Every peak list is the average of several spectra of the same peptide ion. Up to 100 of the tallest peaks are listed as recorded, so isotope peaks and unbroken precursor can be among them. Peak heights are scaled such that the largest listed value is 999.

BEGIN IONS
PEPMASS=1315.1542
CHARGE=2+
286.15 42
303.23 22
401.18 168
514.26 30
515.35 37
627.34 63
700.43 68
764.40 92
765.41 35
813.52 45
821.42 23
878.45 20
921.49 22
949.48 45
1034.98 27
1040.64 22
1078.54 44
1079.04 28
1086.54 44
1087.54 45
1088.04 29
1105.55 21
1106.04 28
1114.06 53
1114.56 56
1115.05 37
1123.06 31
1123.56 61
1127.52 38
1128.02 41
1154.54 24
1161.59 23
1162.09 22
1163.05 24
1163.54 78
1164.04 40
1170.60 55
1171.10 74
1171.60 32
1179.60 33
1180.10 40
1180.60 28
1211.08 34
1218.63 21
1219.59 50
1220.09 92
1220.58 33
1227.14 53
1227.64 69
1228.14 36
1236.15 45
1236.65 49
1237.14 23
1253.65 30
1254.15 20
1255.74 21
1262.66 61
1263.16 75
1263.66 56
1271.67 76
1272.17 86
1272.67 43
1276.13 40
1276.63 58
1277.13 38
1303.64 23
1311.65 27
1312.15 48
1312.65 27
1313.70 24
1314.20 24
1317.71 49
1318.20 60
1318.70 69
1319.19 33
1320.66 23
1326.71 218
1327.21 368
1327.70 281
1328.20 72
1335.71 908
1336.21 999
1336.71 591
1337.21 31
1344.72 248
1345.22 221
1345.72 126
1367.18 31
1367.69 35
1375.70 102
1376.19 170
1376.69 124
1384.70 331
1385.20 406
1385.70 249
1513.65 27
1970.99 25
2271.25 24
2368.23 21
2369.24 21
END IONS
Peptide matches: {"REDLLHGGAH(+79.97)KT(+79.97)NQVLGQALLAK": "firm"}
Monoisotopic mass: 2628.2939 Da | Matched intensity: 25% | Bonds covered: 13 of 22
Peak labels: b2 (286.15), b3 (401.18), b4 (514.26), y5 (515.35), b5 (627.34), y7 (700.43), b6 (764.40), b6 iso1 (765.41), y8 (813.52), b7 (821.42), b8 (878.45), a9 (921.49), b9 (949.48), y10 (1040.64), y12 (1335.71), y12 iso1 (1336.71)

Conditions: The origin of the sample is Escherichia coli. Fragmentation used: HCD.